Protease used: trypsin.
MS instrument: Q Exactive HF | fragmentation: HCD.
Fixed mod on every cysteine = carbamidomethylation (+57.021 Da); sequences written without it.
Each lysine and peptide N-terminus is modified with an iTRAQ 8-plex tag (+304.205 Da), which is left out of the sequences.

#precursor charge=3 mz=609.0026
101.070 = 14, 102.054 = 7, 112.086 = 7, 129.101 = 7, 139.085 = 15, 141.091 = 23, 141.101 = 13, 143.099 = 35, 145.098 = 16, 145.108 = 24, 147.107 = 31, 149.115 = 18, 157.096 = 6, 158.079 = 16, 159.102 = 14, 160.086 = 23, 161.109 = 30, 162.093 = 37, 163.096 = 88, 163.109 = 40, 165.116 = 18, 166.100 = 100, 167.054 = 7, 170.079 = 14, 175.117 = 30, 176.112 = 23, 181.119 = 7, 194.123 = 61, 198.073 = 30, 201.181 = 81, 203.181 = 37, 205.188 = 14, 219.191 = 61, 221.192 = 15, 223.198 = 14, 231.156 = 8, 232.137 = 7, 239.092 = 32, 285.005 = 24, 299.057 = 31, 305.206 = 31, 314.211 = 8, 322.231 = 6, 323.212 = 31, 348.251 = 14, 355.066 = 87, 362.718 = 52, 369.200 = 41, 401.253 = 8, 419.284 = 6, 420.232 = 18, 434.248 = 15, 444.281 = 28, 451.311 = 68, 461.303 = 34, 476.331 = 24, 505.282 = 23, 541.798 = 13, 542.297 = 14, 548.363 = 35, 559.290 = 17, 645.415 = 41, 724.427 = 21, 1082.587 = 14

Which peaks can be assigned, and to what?
451.311 is y1 +K, 548.363 is y2 +P, 645.415 is y3 +P, 323.212 is y3^2, 461.303 is b1 +R, 231.156 is b1^2, 724.427 is b4-98, 362.718 is b4-98^2, 1082.587 is b7-98, 541.798 is b7-98^2, 112.086 is immonium R-17, 305.206 is tag ion, 542.297 is b7-98^2 isotope

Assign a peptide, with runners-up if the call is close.
RPPS(ph)PFNPPK - 99%

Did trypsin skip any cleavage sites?
The peptide contains none.

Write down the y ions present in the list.
y1, y2 and y3.